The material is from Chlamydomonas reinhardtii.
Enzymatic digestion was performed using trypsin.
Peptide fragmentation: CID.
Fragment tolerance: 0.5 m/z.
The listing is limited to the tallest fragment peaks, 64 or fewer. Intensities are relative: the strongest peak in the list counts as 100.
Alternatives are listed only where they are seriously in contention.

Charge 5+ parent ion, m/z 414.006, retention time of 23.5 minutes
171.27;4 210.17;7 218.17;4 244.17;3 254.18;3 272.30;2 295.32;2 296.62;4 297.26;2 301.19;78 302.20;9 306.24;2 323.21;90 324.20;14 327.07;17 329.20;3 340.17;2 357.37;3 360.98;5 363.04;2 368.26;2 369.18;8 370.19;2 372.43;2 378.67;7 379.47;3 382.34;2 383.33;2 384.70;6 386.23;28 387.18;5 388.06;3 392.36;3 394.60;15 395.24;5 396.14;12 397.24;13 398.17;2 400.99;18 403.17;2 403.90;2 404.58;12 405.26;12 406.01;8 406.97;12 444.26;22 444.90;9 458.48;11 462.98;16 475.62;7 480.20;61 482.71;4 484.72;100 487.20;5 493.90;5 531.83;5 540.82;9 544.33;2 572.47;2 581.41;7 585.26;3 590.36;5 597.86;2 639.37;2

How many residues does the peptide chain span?
Its length is 20 residues.

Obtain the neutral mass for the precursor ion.
Taking the proton mass 1.00728 off the m/z and then multiplying by 5 gives 2064.994 Da.

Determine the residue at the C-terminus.
Arginine, written R.

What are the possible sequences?
MSGGDHLHSGTVVGKLEGER (prob. 0.95)

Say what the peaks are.
444.26	y8²⁺
540.82	b11²⁺
590.36	b12²⁺
544.33	y10²⁺

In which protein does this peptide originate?
Ribulose bisphosphate carboxylase large chain (rbcL, P00877), residues 320 to 339.

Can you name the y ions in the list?
y8 and y10.

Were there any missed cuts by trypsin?
Yes, 1; the enzyme did not cut after K15.